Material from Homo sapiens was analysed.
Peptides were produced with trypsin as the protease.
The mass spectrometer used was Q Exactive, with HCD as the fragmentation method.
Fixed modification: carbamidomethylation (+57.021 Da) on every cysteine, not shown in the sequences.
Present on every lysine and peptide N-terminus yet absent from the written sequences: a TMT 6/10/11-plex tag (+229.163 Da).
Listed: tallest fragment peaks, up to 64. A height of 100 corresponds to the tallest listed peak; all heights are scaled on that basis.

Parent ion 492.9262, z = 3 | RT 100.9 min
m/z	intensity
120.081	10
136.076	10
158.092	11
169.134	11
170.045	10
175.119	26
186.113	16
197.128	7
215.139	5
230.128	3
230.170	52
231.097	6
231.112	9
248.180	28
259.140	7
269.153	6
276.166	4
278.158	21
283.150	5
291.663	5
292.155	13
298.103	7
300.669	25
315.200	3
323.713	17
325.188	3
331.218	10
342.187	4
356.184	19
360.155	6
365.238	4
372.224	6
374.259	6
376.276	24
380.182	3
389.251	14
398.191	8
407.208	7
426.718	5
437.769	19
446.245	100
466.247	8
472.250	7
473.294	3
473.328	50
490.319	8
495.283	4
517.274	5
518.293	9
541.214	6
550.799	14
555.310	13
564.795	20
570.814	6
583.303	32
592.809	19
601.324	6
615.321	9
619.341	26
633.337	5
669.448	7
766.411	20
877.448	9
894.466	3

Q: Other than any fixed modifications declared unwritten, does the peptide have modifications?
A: No modifications to list.

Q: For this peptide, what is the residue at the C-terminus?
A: It is arginine (R).

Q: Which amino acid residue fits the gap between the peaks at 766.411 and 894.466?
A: The two peaks differ by 128.055; this matches glutamine (Q), residue mass 128.059.

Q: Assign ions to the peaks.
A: {"175.119": "y1", "276.166": "y2", "389.251": "y3", "518.293": "y4", "619.341": "y5", "766.411": "y6", "894.466": "y7", "331.218": "b1", "446.245": "b2", "583.303": "b3", "292.155": "b3^2", "356.184": "b4^2", "158.092": "y1-17", "259.140": "y2-17", "372.224": "y3-17", "877.448": "y7-17", "283.150": "b3-18^2", "555.310": "a3", "197.128": "internal LT-18", "215.139": "internal LT", "231.097": "internal TE", "120.081": "Imm-F", "230.170": "cleaved tag"}

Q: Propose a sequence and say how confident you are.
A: TDHQFTELTR
Reliability: 99%

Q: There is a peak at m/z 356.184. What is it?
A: m/z 356.184 = b4^2; the first 4 residues (TDHQ), charge 2+.

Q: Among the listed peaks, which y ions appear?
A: y1, y2, y3, y4, y5, y6 and y7.

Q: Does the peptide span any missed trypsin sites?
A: Missed sites: 0.

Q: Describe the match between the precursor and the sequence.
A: Theoretical m/z 492.9263; mass error -0.3 ppm.